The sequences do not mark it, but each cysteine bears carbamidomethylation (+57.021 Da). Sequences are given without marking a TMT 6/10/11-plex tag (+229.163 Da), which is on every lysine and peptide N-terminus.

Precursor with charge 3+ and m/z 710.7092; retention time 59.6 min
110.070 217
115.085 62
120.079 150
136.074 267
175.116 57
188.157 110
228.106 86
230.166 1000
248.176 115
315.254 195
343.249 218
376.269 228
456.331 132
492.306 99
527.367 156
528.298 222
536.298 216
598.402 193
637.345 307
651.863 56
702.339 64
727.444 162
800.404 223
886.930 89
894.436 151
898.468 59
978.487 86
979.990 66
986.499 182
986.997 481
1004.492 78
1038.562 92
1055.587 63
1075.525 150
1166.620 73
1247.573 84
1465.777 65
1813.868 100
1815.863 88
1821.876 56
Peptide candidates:
1. ILAAERGDAGFYTCK | very high
Molecular formula: C89[13C]8H154N22[15N]2O27S; Monoisotopic mass: 2129.1345 Da; Precursor mass error: -13.5 ppm; Matched intensity: 68%; Bond coverage: 12 of 14; Organism: Mus musculus
Ions assigned: intact tag 230.17; y3 637.35; imm(Y) 136.07; y1 376.27; y4 800.40; b8^2 528.30; b1 343.25; y2 536.30; a1 315.25; b4 598.40; b5 727.44; b3 527.37; y14^2 894.44; imm(F) 120.08; y7 1075.53; b2 456.33; b8-NH3 1038.56; y9 1247.57; y6 1004.49; b10-NH3 1166.62; y10^2 702.34; b8 1055.59

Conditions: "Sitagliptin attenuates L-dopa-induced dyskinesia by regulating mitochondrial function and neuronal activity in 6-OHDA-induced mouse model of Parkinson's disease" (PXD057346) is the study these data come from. This sample is of Mus musculus origin. Sample conditions: run type: fraction series; material: striatum; mixed conditions: vehicle + L-dopa and sitagliptin + L-dopa; fraction: fraction 09. Proteins were subjected to digestion with trypsin. Recorded with HCD fragmentation (instrument: Orbitrap Exploris 240).